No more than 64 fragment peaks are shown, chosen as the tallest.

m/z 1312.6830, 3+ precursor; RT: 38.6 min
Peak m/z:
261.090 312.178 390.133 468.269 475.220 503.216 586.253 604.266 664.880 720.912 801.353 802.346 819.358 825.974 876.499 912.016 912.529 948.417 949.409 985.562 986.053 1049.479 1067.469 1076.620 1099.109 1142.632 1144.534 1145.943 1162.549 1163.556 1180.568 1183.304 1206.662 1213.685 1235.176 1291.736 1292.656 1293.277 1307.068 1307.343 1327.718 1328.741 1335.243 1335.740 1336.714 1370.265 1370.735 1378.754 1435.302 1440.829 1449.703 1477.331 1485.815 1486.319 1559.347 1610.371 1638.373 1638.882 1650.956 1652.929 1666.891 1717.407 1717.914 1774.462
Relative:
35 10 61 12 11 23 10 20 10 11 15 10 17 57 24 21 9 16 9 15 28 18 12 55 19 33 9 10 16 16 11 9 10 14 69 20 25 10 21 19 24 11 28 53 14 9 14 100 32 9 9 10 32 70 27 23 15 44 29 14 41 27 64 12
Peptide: MEELTGGTFTISSLGQSGGLFATPIINHPEVGILGVHR
Probability correct: 99%
Calculated monoisotopic mass: 3935.0251 Da
Bond coverage: 25 of 37
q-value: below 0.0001
Measured neutral mass: 3935.027 Da
Assignments:
312.178 → y2
468.269 → y4
1076.620 → y10
1213.685 → y11
1327.718 → y12
1440.829 → y13
720.912 → y13++
1650.956 → y15
825.974 → y15++
876.499 → y16++
912.016 → y17++
985.562 → y18++
1099.109 → y21++
1142.632 → y22++
1206.662 → y23++
1235.176 → y24++
1291.736 → y25++
1335.243 → y26++
1378.754 → y27++
1435.302 → y28++
1485.815 → y29++
1559.347 → y30++
1638.373 → y32++
1666.891 → y33++
1717.407 → y34++
261.090 → b2
390.133 → b3
503.216 → b4
604.266 → b5
819.358 → b8
1067.469 → b10
1180.568 → b11
586.253 → b5-H2O
801.353 → b8-H2O
948.417 → b9-H2O
1049.479 → b10-H2O
1162.549 → b11-H2O
1449.703 → b14-H2O
475.220 → a4
1163.556 → b11-H2O M+1
1335.740 → y26++ M+1
1486.319 → y29++ M+1
1638.882 → y32++ M+1
1717.914 → y34++ M+1

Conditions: The sample originates from Myxococcus xanthus. Experimental condition: material: cells; treatment: biotin 100 µM and cephalexin 35 µg/ml; time: 4 h; medium: 1% CTT liquid medium; extract: streptavidin enrichment of biotinylated proteins, on-bead tryptic digest. Cleavage enzyme: trypsin. MS/MS on Orbitrap Exploris 480, fragmentation by HCD.